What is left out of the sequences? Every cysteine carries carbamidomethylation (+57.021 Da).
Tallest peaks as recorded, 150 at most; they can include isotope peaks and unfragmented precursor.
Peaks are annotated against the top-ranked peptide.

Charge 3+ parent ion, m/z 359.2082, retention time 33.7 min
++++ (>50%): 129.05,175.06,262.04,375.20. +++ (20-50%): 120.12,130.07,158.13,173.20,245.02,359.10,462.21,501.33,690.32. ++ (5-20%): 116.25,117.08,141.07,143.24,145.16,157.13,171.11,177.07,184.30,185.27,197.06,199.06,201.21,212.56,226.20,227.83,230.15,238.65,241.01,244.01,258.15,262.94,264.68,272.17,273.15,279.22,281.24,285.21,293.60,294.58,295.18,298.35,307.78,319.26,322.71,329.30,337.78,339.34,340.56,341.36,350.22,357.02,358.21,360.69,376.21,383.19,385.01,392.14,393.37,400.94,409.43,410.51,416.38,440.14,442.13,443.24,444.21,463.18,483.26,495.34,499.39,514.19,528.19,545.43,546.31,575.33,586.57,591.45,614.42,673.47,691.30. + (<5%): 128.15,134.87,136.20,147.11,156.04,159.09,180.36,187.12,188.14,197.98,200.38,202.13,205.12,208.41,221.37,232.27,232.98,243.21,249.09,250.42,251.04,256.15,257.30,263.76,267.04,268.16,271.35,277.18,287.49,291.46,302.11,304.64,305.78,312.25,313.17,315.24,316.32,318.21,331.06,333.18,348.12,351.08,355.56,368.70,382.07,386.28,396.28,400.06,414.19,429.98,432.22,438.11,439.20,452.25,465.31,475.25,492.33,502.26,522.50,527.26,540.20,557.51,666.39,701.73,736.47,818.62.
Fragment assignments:
ion	m/z
y1	175.06
y2	262.04
y3	375.20
y4	462.21
y5	575.33
y6	690.32
b2	145.16
b3	258.15
b4	386.28
b5	501.33
b6	614.42
y4-H2O	444.21
b5-H2O	483.26
a2	117.08
y3 13C	376.21
y4 13C	463.18
b5 13C	502.26
Plausible peptides:
- SGLKDLSISR 99%
PTMs: none | Mass error: -0.5 ppm | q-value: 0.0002 | Species: Methylorubrum extorquens | Neutral mass: 1074.603 Da | Stretches of unproven order: S1-G2

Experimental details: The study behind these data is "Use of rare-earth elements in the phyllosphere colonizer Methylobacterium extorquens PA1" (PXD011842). Sample organism: Methylorubrum extorquens PA1. Experimental condition: strain: PA1; material: bacterial cells; setting: in planta (Arabidopsis thaliana phyllosphere). Digestion of the proteins employed trypsin. The instrument in this experiment was Orbitrap Fusion; ions were fragmented by HCD. MS2 resolution: low (0.5 m/z tolerance).